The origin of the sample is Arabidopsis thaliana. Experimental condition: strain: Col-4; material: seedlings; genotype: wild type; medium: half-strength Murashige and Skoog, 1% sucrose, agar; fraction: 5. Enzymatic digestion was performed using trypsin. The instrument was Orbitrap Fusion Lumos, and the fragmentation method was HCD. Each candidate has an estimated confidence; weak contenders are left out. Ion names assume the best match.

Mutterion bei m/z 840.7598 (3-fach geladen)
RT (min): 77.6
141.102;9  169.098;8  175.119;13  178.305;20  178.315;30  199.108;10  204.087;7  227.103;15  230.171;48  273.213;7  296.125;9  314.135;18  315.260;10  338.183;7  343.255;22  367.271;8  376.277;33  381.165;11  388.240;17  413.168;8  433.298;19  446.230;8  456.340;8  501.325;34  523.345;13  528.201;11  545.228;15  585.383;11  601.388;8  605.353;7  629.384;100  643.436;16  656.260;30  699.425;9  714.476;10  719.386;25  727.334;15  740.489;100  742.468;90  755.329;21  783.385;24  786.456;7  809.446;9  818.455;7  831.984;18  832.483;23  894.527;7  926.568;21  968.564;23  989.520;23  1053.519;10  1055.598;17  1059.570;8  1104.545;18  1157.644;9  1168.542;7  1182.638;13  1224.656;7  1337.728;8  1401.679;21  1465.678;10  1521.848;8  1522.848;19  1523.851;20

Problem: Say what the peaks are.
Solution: [(175.119, "y1 +R"), (338.183, "y2 +Y"), (783.385, "y6"), (1053.519, "y9 +GNV"), (1168.542, "y10 +D"), (1465.678, "y13 +PAE"), (388.240, "b2 +[TMT6plex]-SA"), (501.325, "b3 +I"), (629.384, "b4 +Q"), (742.468, "b5 +L"), (968.564, "b7 +PE"), (1055.598, "b8 +S"), (719.386, "y6-CH4SO"), (818.455, "y7-CH4SO"), (989.520, "y9-CH4SO"), (1104.545, "y10-CH4SO"), (1401.679, "y13-CH4SO"), (601.388, "a4"), (714.476, "a5"), (296.125, "int PES-H2O"), (314.135, "int PES"), (413.168, "int PAED"), (230.171, "tag ion")]

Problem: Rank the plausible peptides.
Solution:
1) [TMT6plex]-SAIQLPESPAEDGNVGQM[Oxidation]LYR [very high]
Likely also present: [TMT6plex]-LLENSSANVFK[TMT6plex]/2 at m/z 840.49, with y1 376.277, b2 456.340, y2 523.345, b3 585.383, b4 699.425, b5 786.456, y6 894.527, b9 1157.644, y10 1337.728